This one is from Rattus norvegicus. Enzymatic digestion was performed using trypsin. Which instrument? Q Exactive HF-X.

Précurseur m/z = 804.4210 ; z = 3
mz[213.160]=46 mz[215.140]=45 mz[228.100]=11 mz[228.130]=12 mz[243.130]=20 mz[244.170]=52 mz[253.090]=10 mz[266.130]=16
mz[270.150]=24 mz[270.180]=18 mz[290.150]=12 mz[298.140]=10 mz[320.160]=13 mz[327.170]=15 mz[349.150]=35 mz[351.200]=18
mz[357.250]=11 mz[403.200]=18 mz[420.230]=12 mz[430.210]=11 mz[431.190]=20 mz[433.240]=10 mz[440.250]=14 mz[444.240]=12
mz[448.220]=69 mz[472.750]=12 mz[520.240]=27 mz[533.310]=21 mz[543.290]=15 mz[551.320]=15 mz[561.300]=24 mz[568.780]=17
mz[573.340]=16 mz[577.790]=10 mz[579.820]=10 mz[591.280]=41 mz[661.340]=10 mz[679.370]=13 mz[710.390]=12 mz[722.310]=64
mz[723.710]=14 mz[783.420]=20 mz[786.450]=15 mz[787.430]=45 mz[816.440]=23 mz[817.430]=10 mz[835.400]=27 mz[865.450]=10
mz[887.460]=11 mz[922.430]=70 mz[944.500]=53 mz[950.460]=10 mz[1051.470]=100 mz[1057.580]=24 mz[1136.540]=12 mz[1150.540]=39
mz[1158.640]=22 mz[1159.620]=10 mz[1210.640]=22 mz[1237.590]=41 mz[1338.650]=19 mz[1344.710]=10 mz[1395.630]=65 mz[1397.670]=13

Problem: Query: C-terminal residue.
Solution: It is lysine (K).

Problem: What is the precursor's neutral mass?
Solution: The expression (m/z − 1.00728) × 3 evaluates to 2410.241 Da.

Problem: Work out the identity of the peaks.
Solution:
a2	215.140
b2	243.130
int. IVG	270.180
y3	351.200
y8(2+)	444.240
y9(2+)	472.750
y5-18	533.310
y5	551.320
b11-18(2+)	568.780
b11(2+)	577.790
y11(2+)	579.820
y6	679.370
y21(3+)	723.710
y7	816.440
y8	887.460
y9	944.500
y10	1057.580
b11-18	1136.540
y11	1158.640
y13	1344.710

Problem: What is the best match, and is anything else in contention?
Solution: EIVGM(ox)HDLGVSVTLGAHQSIGFK (0.99)